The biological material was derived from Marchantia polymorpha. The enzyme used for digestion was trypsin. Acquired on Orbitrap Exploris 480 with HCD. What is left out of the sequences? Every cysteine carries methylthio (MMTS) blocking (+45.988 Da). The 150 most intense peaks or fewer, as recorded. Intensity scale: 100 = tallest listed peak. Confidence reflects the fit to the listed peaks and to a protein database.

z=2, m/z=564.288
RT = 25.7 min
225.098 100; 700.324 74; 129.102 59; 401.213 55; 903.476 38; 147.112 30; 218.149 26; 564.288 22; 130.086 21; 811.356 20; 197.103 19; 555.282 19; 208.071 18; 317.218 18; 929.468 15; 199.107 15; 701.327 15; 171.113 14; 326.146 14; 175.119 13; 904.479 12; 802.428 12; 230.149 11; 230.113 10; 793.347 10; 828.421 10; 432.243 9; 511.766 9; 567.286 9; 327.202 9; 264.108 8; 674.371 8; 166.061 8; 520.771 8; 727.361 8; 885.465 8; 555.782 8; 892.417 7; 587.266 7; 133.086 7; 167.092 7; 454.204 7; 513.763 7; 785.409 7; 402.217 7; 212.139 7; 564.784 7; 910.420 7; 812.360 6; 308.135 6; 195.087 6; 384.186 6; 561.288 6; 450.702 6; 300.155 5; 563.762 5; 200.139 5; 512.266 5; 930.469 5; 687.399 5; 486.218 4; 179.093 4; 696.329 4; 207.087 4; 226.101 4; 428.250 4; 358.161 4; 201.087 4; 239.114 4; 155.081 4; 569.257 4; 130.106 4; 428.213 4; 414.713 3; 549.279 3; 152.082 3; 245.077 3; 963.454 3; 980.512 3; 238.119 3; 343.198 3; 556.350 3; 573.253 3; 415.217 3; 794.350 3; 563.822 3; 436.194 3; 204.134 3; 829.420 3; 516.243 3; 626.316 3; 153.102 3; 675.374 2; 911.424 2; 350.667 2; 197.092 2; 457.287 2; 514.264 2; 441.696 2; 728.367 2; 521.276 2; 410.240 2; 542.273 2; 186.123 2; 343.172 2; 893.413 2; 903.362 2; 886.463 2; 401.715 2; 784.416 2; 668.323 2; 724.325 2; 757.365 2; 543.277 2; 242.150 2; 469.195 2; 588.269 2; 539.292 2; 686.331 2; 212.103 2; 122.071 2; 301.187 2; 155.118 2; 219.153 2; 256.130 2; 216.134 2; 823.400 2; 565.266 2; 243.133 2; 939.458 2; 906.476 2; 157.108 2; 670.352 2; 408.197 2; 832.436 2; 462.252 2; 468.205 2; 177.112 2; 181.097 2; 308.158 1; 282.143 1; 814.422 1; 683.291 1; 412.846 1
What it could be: {"SHTQIEDVAK": "99%"}
PTMs: none | Elemental formula: C47H78N14O18 | Calculated mass: 1126.5619 Da | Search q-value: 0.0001 | Residues whose order the peaks leave open: none
Peaks accounted for: 225.10 (b2), 129.10 (y1-H2O), 903.48 (y8), 147.11 (y1), 218.15 (y2), 564.29 (p(2+)), 130.09 (y1-NH3), 811.36 (b7), 197.10 (a2), 555.28 (p-H2O(2+)), 317.22 (y3), 171.11 (int. VA), 326.15 (b3), 904.48 (y8 M+1), 802.43 (y7), 230.11 (int. TQ), 793.35 (b7-H2O), 432.24 (y4), 511.77 (y9-H2O(2+)), 567.29 (b5), 674.37 (y6), 520.77 (y9(2+)), 885.47 (y8-H2O), 555.78 (p-H2O(2+) M+1), 892.42 (b8-H2O), 454.20 (b4), 785.41 (y7-NH3), 910.42 (b8), 812.36 (b7 M+1), 308.14 (b3-H2O), 561.29 (y5), 200.14 (y2-H2O), 512.27 (y9-H2O(2+) M+1), 486.22 (int. QIED), 696.33 (b6), 207.09 (b2-H2O), 226.10 (b2 M+1), 358.16 (int. IED), 239.11 (int. HT), 130.11 (y1-H2O M+1), 549.28 (b5-H2O), 245.08 (int. ED), 963.45 (b9-H2O), 343.20 (int. TQI), 794.35 (b7-H2O M+1), 436.19 (b4-H2O), 675.37 (y6 M+1), 911.42 (b8 M+1), 521.28 (y9(2+) M+1), 893.41 (b8-H2O M+1), 886.46 (y8-H2O M+1), 784.42 (y7-H2O), 242.15 (int. QI), 539.29 (a5), 212.10 (int. TQ-H2O), 219.15 (y2 M+1), 243.13 (int. IE)